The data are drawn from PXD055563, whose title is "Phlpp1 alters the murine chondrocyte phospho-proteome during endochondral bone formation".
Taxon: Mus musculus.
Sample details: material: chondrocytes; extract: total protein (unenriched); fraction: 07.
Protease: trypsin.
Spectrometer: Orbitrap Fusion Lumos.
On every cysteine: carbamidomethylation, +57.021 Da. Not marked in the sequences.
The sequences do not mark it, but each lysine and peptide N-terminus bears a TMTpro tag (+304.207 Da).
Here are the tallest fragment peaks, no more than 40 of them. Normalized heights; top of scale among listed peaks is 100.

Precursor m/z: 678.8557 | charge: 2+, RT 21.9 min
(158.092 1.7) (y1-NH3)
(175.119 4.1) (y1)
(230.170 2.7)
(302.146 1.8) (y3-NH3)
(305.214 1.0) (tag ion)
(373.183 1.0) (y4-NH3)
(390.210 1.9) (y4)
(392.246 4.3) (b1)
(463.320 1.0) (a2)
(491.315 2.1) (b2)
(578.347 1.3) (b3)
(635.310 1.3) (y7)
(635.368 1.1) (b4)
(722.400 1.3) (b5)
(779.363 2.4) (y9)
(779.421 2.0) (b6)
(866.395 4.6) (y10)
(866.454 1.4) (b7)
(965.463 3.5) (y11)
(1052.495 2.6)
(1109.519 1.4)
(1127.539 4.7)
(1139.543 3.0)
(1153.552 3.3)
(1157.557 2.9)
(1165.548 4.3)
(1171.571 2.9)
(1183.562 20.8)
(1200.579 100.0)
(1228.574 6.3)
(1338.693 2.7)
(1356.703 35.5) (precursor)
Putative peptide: SVSGSGSTAGSR (confident, 99%)
PTMs: only the fixed ones; Formula: C47[13C]7H94N16[15N]2O22; Calculated monoisotopic mass: 1355.6966 Da; Precursor mass error: +0.2 ppm; Explained intensity: 32%; Source protein: Plectin (Plec, Q9QXS1); Protein positions: 4623-4634; Taxon: Mus musculus; Cleavage: one end was not made by the enzyme; Order not fixed by the main ion series: A9-S11